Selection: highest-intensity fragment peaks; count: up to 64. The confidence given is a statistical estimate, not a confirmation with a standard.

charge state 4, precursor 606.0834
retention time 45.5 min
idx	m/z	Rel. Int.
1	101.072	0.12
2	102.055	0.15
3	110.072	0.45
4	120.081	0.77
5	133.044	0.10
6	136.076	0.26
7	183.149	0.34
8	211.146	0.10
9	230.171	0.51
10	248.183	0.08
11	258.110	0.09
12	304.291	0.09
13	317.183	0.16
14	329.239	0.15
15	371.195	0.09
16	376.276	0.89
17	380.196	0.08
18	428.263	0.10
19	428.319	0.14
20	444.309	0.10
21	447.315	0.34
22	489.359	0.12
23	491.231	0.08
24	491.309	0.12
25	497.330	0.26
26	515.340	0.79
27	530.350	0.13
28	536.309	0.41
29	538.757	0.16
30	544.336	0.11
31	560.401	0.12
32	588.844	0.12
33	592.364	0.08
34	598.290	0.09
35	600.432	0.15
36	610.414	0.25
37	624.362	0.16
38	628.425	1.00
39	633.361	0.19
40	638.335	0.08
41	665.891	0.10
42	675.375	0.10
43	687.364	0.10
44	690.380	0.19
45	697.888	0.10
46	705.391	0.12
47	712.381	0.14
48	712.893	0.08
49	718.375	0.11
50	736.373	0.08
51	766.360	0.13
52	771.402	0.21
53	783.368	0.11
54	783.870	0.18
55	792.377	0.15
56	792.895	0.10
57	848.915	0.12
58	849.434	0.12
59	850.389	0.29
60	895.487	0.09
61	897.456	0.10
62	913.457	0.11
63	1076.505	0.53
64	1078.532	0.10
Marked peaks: imm Q = 101.072 | imm E = 102.055 | imm H = 110.072 | imm C(cam) = 133.044 | internal-LP-CO = 183.149 | internal-LP = 211.146 | whole tag = 230.171 | internal-QE = 258.110 | y3++ = 317.183 | b1+ = 329.239 | internal-LQE = 371.195 | y1+ = 376.276 | internal-EIH = 380.196 | b3-H2O+ = 497.330 | b3+ = 515.340 | y2+ = 536.309 | y7++ = 538.757 | y8-H2O++ = 598.290 | a4+ = 600.432 | b4-H2O+ = 610.414 | b4+ = 628.425 | y3+ = 633.361 | y4+ = 690.380 | y11-H2O++ = 783.368 | y11-NH3++ = 783.870 | y11++ = 792.377 | y12++ = 848.915 | y13++ = 897.456 | y7+ = 1076.505
Top hit: [+229.1629]-VVSLPLQEIHPEC[+57.0215]GPC[+57.0215]K[+229.1629]
ID confidence: firm
Also possible: none in contention
Modifications: a TMT 6/10/11-plex tag on the N-terminus, carbamidomethylation on C13, carbamidomethylation on C16 and a TMT 6/10/11-plex tag on K17 | Calculated mass: 2420.2962 Da | Backbone bonds with an ion: 10 of 16 | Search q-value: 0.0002 | From protein: General transcription factor 3C polypeptide 1 (Gtf3c1, Q63505) | Species: Rattus norvegicus | Residues the ladder does not order: V2-S3, Q7-H10, P11-C13

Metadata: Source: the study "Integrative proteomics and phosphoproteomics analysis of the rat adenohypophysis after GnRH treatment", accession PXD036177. The sample was prepared from Rattus norvegicus. The sample: material: adenohypophysis; multiplexed conditions: negative control and GnRH (gonadorelin) treated. Proteins were cut into peptides with trypsin. The measurements used Q Exactive HF as the mass spectrometer and HCD for fragmentation.